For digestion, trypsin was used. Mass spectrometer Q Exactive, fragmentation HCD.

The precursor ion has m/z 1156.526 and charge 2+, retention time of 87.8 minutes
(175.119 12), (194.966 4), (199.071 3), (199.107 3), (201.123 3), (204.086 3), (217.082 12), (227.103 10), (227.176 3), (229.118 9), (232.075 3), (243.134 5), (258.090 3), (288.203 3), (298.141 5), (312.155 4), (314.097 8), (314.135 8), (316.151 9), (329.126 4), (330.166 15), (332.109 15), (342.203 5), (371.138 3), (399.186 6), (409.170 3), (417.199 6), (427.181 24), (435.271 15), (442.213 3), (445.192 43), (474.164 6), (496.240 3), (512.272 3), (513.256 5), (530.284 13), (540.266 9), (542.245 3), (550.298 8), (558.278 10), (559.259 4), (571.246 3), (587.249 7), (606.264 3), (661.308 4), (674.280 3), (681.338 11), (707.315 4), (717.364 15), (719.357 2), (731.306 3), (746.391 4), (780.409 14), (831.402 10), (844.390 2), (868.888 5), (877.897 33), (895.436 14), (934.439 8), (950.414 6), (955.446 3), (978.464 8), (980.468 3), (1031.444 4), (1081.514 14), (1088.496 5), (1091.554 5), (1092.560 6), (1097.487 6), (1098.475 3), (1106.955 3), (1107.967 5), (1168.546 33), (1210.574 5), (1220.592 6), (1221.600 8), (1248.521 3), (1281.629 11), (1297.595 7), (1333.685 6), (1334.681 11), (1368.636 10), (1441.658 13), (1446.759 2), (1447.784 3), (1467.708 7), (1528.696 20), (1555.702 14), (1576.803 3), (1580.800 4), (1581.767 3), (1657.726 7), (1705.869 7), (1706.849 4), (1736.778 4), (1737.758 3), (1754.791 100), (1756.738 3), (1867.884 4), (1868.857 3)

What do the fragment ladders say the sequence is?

The precursor at m/z 1156.526 with charge 2+ has a neutral mass of 2311.037 Da.

From the C-terminus, the y series, with water plus one proton (19.018) as its origin:
y1 175.119: +156.101 = R
y2 288.203: +113.084 = L/I
y3 435.271: +147.068 = F
y4 550.298: +115.027 = D
y5 681.338: +131.040 = M
y6 780.409: +99.071 = V
y7 895.436: +115.027 = D
y8 1081.514: +186.078 = W
y9 1168.546: +87.032 = S
y10 1281.629: +113.083 = L/I
y11 1441.658: +160.029 = C(+57.02)
y12 1528.696: +87.038 = S
y13 1657.726: +129.030 = E
y14 1754.791: +97.065 = P
y15 1867.884: +113.093 = L/I
What remains between the final y ion and the whole peptide (MH+)? 444.16 = a gap that this step does not resolve

The b ladder begins at 1.007 (a proton) and is read from the N-terminus:
b2 229.118: +228.111 = tentatively D + L/I, or E + V, or M + P, order unknown
b3 316.151: +87.033 = S
b4 445.192: +129.041 = E
b5 558.278: +113.086 = L/I
b? 1031.444: +473.166 = a gap that this step does not resolve

Combined: (228.111 Da)SELPESC[Carbamidomethyl]LSWDVMDFLR. These steps give only the mass of each gap. Read L as L or I.

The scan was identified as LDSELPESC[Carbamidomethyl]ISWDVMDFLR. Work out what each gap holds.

The gap of 228.111 is LD, calculated 228.111.
Total: 2311.050 Da calculated, 2311.037 Da from the precursor.

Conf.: 90%
Fragment ions: y1 (175.119); int. SE-H2O (199.071); int. PE-CO (199.107); a2 (201.123); int. SE (217.082); int. PE (227.103); b2 (229.118); int. EL (243.134); y2 (288.203); b3-H2O (298.141); int. SEL-H2O (312.155); int. DSE-H2O (314.097); int. PES (314.135); b3 (316.151); int. SEL (330.166); int. DSE (332.109); a4 (417.199); b4-H2O (427.181); y3 (435.271); b4 (445.192); int. PESC[Carbamidomethyl] (474.164); a5 (530.284); b5-H2O (540.266); y4 (550.298); b5 (558.278); int. PESC[Carbamidomethyl]I (587.249); int. PESC[Carbamidomethyl]IS (674.280); y5 (681.338); y6 (780.409); y14-H2O^2 (868.888); y14^2 (877.897); y7 (895.436); y15^2 (934.439); b9 (1031.444); y8 (1081.514); y9 (1168.546); y10 (1281.629); y11 (1441.658); y12 (1528.696); y13 (1657.726); y14-H2O (1736.778); y14-NH3 (1737.758); y14 (1754.791); y15 (1867.884)
Likely interfering peptide: LSDSPC[Carbamidomethyl]ALVASLFGWTGNMER, charge 2, m/z 1156.05; its peaks: y5 (606.264); y6 (707.315); b7 (731.306); b8 (844.390); y8 (950.414); y9 (1097.487); y10 (1210.574); y11 (1297.595); y12 (1368.636); y13 (1467.708)